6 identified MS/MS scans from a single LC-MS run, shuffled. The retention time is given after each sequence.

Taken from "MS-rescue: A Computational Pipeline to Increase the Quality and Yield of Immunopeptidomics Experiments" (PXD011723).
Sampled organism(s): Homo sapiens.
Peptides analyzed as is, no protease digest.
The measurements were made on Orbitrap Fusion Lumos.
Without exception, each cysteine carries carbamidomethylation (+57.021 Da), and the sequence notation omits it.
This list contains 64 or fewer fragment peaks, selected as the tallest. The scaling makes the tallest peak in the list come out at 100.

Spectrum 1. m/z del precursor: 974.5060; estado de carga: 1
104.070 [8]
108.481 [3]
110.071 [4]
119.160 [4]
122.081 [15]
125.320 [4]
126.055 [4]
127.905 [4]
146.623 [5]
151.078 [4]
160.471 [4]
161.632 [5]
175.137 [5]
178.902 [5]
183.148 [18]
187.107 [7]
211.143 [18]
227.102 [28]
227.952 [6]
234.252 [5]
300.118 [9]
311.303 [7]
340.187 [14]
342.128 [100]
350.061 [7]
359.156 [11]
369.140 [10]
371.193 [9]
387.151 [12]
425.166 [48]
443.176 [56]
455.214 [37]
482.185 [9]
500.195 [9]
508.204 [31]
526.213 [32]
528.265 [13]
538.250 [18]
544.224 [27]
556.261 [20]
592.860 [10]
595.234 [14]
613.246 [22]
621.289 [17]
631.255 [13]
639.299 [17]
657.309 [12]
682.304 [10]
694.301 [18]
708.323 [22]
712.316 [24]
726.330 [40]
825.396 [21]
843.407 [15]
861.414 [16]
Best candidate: LPEDTTSVL
Confidence: high
Alternatives: none in contention
Fragment matches: PED internal = 342.128, PEDT internal = 443.176, b7-H2O = 726.330, b4 = 455.214, PEDTT internal = 544.224, b8-H2O = 825.396, b5 = 556.261, b2 = 211.143, a2 = 183.148, b5-H2O = 538.250, b6-H2O = 639.299, y8 = 861.414, b8 = 843.407, b3 = 340.187, PEDTTS internal = 631.255, a5 = 528.265, b6 = 657.309
RT (min): 68.2

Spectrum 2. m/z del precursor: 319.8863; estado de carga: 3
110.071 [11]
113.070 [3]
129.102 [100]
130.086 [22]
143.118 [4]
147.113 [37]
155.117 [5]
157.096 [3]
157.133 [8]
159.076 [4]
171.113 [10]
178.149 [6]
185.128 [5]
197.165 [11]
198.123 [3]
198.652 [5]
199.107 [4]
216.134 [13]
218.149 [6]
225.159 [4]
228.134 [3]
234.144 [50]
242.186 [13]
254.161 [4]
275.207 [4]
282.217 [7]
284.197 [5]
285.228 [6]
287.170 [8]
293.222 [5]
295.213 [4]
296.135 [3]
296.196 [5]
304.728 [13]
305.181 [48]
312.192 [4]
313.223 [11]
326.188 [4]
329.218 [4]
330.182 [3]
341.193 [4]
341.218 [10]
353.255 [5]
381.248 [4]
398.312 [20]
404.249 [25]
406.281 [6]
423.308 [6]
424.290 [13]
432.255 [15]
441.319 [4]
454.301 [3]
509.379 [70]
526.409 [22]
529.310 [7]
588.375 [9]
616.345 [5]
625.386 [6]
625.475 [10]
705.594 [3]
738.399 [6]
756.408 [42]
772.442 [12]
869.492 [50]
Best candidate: KLKAIVASK
Confidence: high
Alternatives: none in contention
Fragment matches: y1-H2O = 129.102, y2 = 234.144, y3 = 305.181, y1 = 147.113, y4 = 404.249, y1-NH3 = 130.086, b4-NH3 = 424.290, y2-H2O = 216.134, b2 = 242.186, LKA internal = 313.223, y6 = 588.375, y3-H2O = 287.170, b4-H2O = 423.308, b3-NH3 = 353.255, AIV internal = 284.197, b2-NH3 = 225.159, b4 = 441.319
RT (min): 25.8

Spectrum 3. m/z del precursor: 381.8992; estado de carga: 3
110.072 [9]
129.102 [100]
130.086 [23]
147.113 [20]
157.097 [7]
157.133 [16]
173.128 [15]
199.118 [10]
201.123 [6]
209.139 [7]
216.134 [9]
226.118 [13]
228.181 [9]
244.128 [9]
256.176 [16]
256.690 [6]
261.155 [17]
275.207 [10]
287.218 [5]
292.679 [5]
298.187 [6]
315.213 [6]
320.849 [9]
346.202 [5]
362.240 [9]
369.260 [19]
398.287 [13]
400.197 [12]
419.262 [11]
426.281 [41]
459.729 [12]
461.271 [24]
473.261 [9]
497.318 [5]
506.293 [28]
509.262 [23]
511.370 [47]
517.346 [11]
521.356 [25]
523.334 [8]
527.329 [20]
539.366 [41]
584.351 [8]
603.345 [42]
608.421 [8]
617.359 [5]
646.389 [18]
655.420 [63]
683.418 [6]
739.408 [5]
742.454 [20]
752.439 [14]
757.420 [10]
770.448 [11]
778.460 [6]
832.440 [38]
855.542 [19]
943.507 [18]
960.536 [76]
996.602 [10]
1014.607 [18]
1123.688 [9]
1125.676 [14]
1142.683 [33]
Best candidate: RLKEGVSINK
Confidence: high
Alternatives: none in contention
Fragment matches: y1-H2O = 129.102, a6 = 655.420, y4 = 461.271, y1-NH3 = 130.086, a7 = 742.454, y1 = 147.113, b4 = 527.329, y2 = 261.155, b7-H2O = 752.439, b3 = 398.287, b7 = 770.448, y2-NH3 = 244.128, b5 = 584.351, b6 = 683.418, b5++ = 292.679, y6 = 617.359
RT (min): 27.0

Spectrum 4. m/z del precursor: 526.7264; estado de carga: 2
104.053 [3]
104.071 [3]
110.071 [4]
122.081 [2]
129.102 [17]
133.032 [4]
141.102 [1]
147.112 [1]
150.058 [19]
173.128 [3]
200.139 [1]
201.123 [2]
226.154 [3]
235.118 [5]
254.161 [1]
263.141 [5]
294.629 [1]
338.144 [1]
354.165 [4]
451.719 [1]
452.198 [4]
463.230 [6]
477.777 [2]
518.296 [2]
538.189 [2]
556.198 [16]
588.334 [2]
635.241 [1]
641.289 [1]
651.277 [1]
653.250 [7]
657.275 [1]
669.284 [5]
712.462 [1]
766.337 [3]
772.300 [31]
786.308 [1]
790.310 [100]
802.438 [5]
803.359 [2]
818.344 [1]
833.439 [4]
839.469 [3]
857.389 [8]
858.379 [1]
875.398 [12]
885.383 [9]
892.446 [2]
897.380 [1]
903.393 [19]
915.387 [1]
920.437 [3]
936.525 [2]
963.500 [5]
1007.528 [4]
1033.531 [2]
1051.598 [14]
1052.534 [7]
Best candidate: HPHTDSDLM
Confidence: high
Alternatives: none in contention
Fragment matches: b7 = 790.310, b7-H2O = 772.300, y1 = 150.058, b8 = 903.393, a8 = 875.398, b8-H2O = 885.383, PHTDSD internal = 653.250, y2 = 263.141, b2 = 235.118, b3-H2O = 354.165, imm. H = 110.071, b8++ = 452.198, imm. M = 104.053, b6++ = 338.144, b5++ = 294.629, y8 = 915.387, y8-H2O = 897.380, b6-H2O = 657.275
RT (min): 30.7

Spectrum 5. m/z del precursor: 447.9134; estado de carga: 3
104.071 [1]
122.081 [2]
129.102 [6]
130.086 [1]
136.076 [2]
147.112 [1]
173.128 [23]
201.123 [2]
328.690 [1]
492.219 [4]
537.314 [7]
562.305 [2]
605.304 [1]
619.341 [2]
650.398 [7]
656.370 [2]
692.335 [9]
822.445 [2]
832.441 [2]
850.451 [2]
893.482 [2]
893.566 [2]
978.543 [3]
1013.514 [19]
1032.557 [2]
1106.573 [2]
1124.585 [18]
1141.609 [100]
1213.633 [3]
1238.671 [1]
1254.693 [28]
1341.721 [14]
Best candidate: SLYRGDIARYK
Confidence: high
Alternatives: none in contention
Fragment matches: y9 = 1141.609, y10 = 1254.693, a2 = 173.128, y9-NH3 = 1124.585, precursor = 1341.721, b6 = 692.335, y5 = 650.398, y4 = 537.314, y1-H2O = 129.102, YRGD internal = 492.219, y8 = 978.543, b2 = 201.123, b9 = 1032.557, y9-H2O++ = 562.305, y10-NH3++ = 619.341, y7 = 822.445, imm. Y = 136.076, y1 = 147.112, y1-NH3 = 130.086
RT (min): 36.1

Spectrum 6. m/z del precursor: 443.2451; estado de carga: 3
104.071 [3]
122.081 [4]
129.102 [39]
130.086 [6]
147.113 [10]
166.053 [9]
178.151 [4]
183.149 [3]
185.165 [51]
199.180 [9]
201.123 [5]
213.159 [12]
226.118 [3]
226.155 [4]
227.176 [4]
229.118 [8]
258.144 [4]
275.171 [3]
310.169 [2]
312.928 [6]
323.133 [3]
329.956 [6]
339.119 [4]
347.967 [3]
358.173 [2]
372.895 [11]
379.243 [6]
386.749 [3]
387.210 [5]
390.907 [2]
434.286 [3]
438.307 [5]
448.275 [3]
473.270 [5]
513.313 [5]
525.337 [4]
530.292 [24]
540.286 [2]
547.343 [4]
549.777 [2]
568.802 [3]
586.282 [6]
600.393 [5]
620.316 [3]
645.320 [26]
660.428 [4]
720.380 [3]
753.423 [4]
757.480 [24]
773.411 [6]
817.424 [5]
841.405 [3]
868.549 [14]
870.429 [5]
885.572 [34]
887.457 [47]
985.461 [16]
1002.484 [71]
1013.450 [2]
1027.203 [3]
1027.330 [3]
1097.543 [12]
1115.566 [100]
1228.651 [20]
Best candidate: VIIDNKDGPTQK
Confidence: high
Alternatives: none in contention
Fragment matches: y10 = 1115.566, y9 = 1002.484, a2 = 185.165, y8 = 887.457, y1-H2O = 129.102, y6 = 645.320, y5 = 530.292, y11 = 1228.651, y9-NH3 = 985.461, b2 = 213.159, y1 = 147.113, II-CO internal = 199.180, ID internal = 229.118, y7 = 773.411, y1-NH3 = 130.086, y4 = 473.270, y8-NH3 = 870.429, ID-CO internal = 201.123, y7++ = 387.210, y2-NH3 = 258.144, II internal = 227.176, y2 = 275.171, y10-NH3++ = 549.777, DNK internal = 358.173
RT (min): 30.7